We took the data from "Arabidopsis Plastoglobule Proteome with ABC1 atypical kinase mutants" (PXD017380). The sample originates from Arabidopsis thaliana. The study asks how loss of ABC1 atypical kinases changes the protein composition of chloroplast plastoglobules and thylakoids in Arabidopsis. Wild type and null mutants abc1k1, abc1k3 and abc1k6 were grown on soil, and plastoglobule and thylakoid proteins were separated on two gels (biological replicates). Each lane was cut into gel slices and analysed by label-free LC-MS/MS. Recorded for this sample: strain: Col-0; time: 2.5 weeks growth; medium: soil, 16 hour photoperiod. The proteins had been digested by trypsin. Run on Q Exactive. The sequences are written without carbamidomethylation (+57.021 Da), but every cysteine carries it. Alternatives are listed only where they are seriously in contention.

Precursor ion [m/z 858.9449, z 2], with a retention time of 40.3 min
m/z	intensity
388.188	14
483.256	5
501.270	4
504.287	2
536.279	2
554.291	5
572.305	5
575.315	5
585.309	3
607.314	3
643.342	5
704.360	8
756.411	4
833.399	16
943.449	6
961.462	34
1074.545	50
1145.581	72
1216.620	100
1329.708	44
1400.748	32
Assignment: TSQALAALQEEASELR (prob. 99%)
Molecular formula: C71H121N21O28; Calculated monoisotopic mass: 1715.8690 Da; Bond coverage: 9 of 15; Residues whose order the peaks leave open: T1-Q3, A12-R16
Ion assignments: {"b4": 388.188, "b5-H2O": 483.256, "b5": 501.270, "b6-H2O": 554.291, "b6": 572.305, "y5": 575.315, "b7": 643.342, "y6": 704.360, "y7": 833.399, "y8-H2O": 943.449, "y8": 961.462, "y9": 1074.545, "y10": 1145.581, "y11": 1216.620, "y12": 1329.708, "y13": 1400.748}